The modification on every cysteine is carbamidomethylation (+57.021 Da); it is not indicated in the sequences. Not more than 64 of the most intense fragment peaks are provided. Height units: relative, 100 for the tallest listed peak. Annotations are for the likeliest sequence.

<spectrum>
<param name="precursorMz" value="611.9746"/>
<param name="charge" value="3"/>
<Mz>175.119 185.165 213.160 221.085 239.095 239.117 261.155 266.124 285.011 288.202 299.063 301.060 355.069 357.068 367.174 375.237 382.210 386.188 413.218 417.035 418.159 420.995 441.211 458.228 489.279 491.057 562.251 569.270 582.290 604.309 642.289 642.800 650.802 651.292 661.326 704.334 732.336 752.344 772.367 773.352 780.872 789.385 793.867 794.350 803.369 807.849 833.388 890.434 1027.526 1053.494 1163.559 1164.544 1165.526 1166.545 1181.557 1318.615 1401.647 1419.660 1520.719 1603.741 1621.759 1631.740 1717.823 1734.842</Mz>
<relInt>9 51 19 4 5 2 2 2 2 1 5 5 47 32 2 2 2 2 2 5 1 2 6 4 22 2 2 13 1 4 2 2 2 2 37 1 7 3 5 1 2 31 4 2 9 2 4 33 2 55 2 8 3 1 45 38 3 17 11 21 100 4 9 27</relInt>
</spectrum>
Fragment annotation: 175.119 y_1, 288.202 y_2, 375.237 y_3, 489.279 y_4, 604.309 y_5, 661.326 y_6, 789.385 y_7, 890.434 y_8, 1053.494 y_9, 1181.557 y_10, 1318.615 y_11, 1419.660 y_12, 1520.719 y_13, 1621.759 y_14, 1734.842 y_15, 213.160 b_2, 772.367 y_7-17, 386.188 y_7-18^2, 650.802 y_11-18^2, 651.292 y_11-17^2, 1401.647 y_12-18, 752.344 y_13-17^2, 1603.741 y_14-18, 1717.823 y_15-17, 382.210 b_7-18^2, 1027.526 b_9-18, 185.165 a_2, 266.124 internal HQ, 367.174 internal THQ, 441.211 internal TTTH
Best match: VLTTTHQYTQGDNSLR
Confidence: almost certain
PTMs: none
Theoretical neutral mass: 1832.9017 Da
Precursor mass error: +0.2 ppm
Bonds covered: 15 of 15
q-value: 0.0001
Neutral mass: 1832.902 Da
Order taken from the database: none

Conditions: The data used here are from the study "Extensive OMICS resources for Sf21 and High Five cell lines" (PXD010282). The study's record names Spodoptera frugiperda and Trichoplusia ni. Conditions of this sample: strain: High Five; material: cells; extract: tryptic peptides, high pH reversed-phase prefractionated; method: MaxQuant Andromeda peak list, HCD FTMS. The proteins had been digested by trypsin. Processing: isotope clusters collapsed and converted to charge 1; other peaks left as measured.